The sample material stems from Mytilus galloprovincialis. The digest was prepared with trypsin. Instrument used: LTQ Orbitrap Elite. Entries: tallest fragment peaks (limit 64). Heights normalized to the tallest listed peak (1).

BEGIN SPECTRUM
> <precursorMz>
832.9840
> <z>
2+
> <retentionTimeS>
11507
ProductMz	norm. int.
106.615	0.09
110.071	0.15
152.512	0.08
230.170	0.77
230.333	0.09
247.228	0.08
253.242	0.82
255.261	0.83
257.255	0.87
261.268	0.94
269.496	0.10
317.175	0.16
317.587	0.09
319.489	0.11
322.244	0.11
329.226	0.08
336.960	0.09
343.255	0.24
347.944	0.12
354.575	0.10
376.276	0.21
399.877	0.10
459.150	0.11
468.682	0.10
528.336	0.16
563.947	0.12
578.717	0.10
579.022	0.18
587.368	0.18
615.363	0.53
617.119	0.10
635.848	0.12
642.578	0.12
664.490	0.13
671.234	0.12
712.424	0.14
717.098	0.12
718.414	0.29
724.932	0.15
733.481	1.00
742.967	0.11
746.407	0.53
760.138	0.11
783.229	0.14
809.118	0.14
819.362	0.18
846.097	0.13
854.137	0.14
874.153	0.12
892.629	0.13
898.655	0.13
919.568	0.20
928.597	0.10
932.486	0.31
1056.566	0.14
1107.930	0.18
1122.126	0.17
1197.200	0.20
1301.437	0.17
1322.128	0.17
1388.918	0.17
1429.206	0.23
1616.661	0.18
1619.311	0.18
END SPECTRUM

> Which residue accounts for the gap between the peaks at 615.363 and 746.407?
Gap 131.044: methionine (M), residue mass 131.040.

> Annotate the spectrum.
m/z 376.276: y1
m/z 733.481: y4
m/z 919.568: y5
m/z 343.255: b1
m/z 528.336: b3
m/z 615.363: b4
m/z 746.407: b5
m/z 932.486: b6
m/z 587.368: a4
m/z 718.414: a5
m/z 230.170: whole tag

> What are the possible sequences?
[TMT6plex]-LANSMWPFLK[TMT6plex]
Match probability: 0.99

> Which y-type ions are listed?
y1, y4 and y5.

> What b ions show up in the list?
b1, b3, b4, b5 and b6.